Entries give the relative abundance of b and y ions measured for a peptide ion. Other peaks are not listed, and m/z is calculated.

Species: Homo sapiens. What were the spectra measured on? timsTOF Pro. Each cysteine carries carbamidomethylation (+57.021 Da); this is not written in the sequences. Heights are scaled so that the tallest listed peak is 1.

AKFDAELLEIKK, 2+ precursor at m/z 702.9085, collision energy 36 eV
[275.208, 0.29] [y2]
[388.292, 0.69] [y3]
[462.235, 0.88] [b4]
[533.272, 1.00] [b5]
[630.419, 0.72] [y5]
[662.314, 0.61] [b6]
[743.503, 0.59] [y6]
[775.398, 0.47] [b7]
[872.545, 0.15] [y7]
[888.483, 0.31] [b8]
[943.582, 0.49] [y8]
[1017.525, 0.48] [b9]
[1058.609, 0.75] [y9]
[1130.609, 0.40] [b10]
[1205.678, 0.55] [y10]

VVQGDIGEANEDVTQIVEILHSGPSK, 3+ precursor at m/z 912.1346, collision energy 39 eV
[327.203, 0.59] [b3]
[331.198, 0.55] [y3]
[363.201, 0.39] [y7 2+]
[384.224, 0.24] [b4]
[388.219, 0.29] [y4]
[419.743, 0.36] [y8 2+]
[475.251, 0.22] [y5]
[484.264, 0.37] [y9 2+]
[499.251, 0.75] [b5]
[533.798, 0.10] [y10 2+]
[590.340, 0.61] [y11 2+]
[612.310, 0.59] [y6]
[612.335, 0.89] [b6]
[654.370, 0.24] [y12 2+]
[669.357, 0.23] [b7]
[704.893, 0.37] [y13 2+]
[725.394, 0.34] [y7]
[754.428, 0.18] [y14 2+]
[798.399, 0.22] [b8]
[811.941, 0.40] [y15 2+]
[838.478, 0.30] [y8]
[869.436, 0.19] [b9]
[876.462, 0.28] [y16 2+]
[933.484, 0.31] [y17 2+]
[967.521, 0.23] [y9]
[969.002, 0.24] [y18 2+]
[983.479, 0.12] [b10]
[1033.524, 0.27] [y19 2+]
[1062.034, 1.00] [y20 2+]
[1066.589, 0.17] [y10]
[1112.522, 0.11] [b11]
[1118.576, 0.35] [y21 2+]
[1176.090, 0.14] [y22 2+]
[1179.673, 0.08] [y11]
[1204.601, 0.44] [y23 2+]
[1227.549, 0.21] [b12]
[1268.630, 0.24] [y24 2+]
[1307.732, 0.12] [y12]
[1318.164, 0.32] [y25 2+]
[1326.617, 0.15] [b13]
[1408.779, 0.04] [y13]
[1507.848, 0.04] [y14]

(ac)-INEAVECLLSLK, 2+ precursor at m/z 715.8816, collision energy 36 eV
[270.145, 0.61] [b2]
[347.229, 0.59] [y3]
[399.187, 0.77] [b3]
[460.313, 1.00] [y4]
[470.225, 0.67] [b4]
[569.293, 0.27] [b5]
[573.397, 0.41] [y5]
[698.336, 0.28] [b6]
[733.428, 0.77] [y6]
[858.366, 0.15] [b7]
[862.470, 0.44] [y7]
[961.539, 0.53] [y8]
[1032.576, 0.75] [y9]
[1161.618, 0.12] [y10]
[1275.661, 0.23] [y11]

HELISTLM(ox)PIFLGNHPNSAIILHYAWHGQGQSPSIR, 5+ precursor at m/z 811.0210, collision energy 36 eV
[375.235, 0.19] [y3]
[380.193, 0.22] [b3]
[397.724, 0.25] [b7 2+]
[471.242, 0.72] [b8 2+]
[472.288, 0.35] [y4]
[493.277, 0.60] [b4]
[519.768, 0.49] [b9 2+]
[533.773, 0.26] [y10 2+]
[559.320, 0.30] [y5]
[576.310, 0.49] [b10 2+]
[580.309, 0.25] [b5]
[626.813, 0.37] [y11 2+]
[681.357, 1.00] [b6]
[743.863, 0.40] [y13 2+]
[744.400, 0.07] [y7]
[794.441, 0.59] [b7]
[812.392, 0.24] [y14 2+]
[868.934, 0.32] [y15 2+]
[872.458, 0.35] [y8]
[929.480, 0.59] [y9]
[941.476, 0.26] [b8]
[1017.537, 0.24] [y18 2+]
[1038.529, 0.46] [b9]
[1066.539, 0.21] [y10]
[1320.663, 0.14] [y24 2+]
[1323.655, 0.07] [y12]
[1450.739, 0.38] [y26 2+]

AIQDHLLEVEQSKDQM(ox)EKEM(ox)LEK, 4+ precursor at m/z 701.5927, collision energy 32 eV
[313.187, 0.17] [b3]
[333.162, 0.33] [y5 2+]
[339.682, 0.49] [b6 2+]
[389.239, 0.39] [y3]
[397.210, 0.51] [y6 2+]
[428.214, 0.42] [b4]
[460.745, 0.38] [b8 2+]
[510.280, 0.36] [b9 2+]
[535.249, 0.40] [y8 2+]
[536.275, 0.41] [y4]
[565.273, 0.27] [b5]
[599.278, 0.85] [y9 2+]
[638.830, 0.31] [b11 2+]
[656.792, 0.32] [y10 2+]
[665.317, 0.33] [y5]
[678.357, 1.00] [b6]
[682.346, 0.61] [b12 2+]
[720.839, 0.57] [y11 2+]
[764.355, 0.68] [y12 2+]
[791.441, 0.69] [b7]
[793.412, 0.15] [y6]
[803.907, 0.14] [b14 2+]
[828.384, 0.72] [y13 2+]
[892.906, 0.50] [y14 2+]
[920.484, 0.40] [b8]
[922.455, 0.44] [y7]
[942.440, 0.25] [y15 2+]
[1005.975, 0.27] [b17 2+]
[1006.961, 0.34] [y16 2+]
[1019.552, 0.45] [b9]
[1069.490, 0.25] [y8]
[1070.023, 0.61] [b18 2+]
[1120.045, 0.36] [y18 2+]
[1134.544, 0.29] [b19 2+]
[1148.595, 0.51] [b10]
[1312.576, 0.28] [y10]
[1363.685, 0.10] [b12]

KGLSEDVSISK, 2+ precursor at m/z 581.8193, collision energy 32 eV
[234.145, 1.00] [y2]
[347.229, 0.38] [y3]
[386.240, 0.40] [b4]
[434.261, 0.45] [y4]
[515.282, 0.34] [b5]
[533.329, 0.44] [y5]
[630.309, 0.30] [b6]
[648.356, 0.43] [y6]
[729.378, 0.40] [b7]
[777.399, 0.23] [y7]
[816.410, 0.62] [b8]
[864.431, 0.07] [y8]
[929.494, 0.47] [b9]
[977.515, 0.46] [y9]
[1016.526, 0.19] [b10]
[1034.536, 0.34] [y10]

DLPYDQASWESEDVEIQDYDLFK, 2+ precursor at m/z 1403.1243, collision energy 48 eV
[522.292, 1.00] [y4]
[604.261, 0.68] [b5]
[685.356, 0.23] [y5]
[732.320, 0.98] [b6]
[800.383, 0.16] [y6]
[803.357, 0.23] [b7]
[890.389, 0.69] [b8]
[928.441, 0.71] [y7]
[1041.525, 0.32] [y8]
[1269.636, 0.87] [y10]
[1384.663, 0.16] [y11]
[1421.586, 0.71] [b12]

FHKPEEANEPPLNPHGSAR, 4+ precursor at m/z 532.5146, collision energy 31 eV
[264.138, 0.49] [y5 2+]
[285.135, 0.26] [b2]
[390.210, 0.35] [y4]
[413.230, 0.77] [b3]
[510.282, 0.15] [b4]
[523.281, 0.45] [y10 2+]
[527.268, 0.49] [y5]
[624.321, 1.00] [y6]
[738.364, 0.34] [y7]
[752.365, 0.33] [b13 2+]
[768.367, 0.19] [b6]
[839.405, 0.25] [b7]
[851.448, 0.29] [y8]
[948.501, 0.24] [y9]
[953.448, 0.07] [b8]
[1082.490, 0.09] [b9]